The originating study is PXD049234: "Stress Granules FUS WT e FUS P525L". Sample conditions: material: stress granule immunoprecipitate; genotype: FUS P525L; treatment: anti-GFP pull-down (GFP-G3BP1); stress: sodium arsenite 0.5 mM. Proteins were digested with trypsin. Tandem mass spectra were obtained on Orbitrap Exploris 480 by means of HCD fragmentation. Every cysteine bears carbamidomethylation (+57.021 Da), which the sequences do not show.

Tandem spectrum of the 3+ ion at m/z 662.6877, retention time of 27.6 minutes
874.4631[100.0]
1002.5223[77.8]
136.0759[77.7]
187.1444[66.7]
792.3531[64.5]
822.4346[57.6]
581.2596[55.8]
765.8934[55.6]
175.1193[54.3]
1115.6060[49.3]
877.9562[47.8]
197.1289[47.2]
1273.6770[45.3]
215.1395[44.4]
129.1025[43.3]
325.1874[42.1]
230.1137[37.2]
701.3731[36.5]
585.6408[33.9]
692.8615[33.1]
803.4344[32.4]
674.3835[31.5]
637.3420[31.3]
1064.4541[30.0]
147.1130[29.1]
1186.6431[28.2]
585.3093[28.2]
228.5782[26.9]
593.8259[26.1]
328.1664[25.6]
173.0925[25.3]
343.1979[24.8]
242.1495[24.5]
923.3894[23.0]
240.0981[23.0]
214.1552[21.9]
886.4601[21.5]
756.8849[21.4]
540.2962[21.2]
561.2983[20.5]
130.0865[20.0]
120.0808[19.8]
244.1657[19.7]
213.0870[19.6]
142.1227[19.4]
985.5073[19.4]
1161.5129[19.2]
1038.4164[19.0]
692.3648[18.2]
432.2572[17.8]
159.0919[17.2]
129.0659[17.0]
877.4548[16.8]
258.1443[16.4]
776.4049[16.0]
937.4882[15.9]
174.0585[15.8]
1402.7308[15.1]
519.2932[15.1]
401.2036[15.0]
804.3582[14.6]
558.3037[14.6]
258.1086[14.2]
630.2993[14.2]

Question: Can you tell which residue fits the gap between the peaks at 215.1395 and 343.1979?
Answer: The match is glutamine (Q): gap 128.0584, residue mass 128.0586.

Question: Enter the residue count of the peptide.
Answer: It has 17 residues.

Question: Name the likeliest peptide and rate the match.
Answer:
1) LTQLEQSALQAELEKER (confident)

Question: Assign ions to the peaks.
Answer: 874.4631 y7; 1002.5223 y8; 187.1444 a2; 822.4346 y14++; 765.8934 y13++; 175.1193 y1; 1115.6060 y9; 877.9562 y15-NH3++; 197.1289 b2-H2O; 1273.6770 y11; 215.1395 b2; 325.1874 b3-H2O; 230.1137 int. TQ; 701.3731 y12++; 692.8615 y12-NH3++; 803.4344 y6; 674.3835 y5; 637.3420 y11++; 1186.6431 y10; 585.3093 y10-NH3++; 593.8259 y10++; 343.1979 b3; 242.1495 int. QL; 240.0981 int. EQ-H2O; 214.1552 int. QL-CO; 886.4601 y15++; 756.8849 y13-H2O++; 561.2983 y4; 692.3648 y12-H2O++; 432.2572 y3; 877.4548 y15-H2O++; 258.1443 int. EK; 558.3037 y9++; 258.1086 int. EQ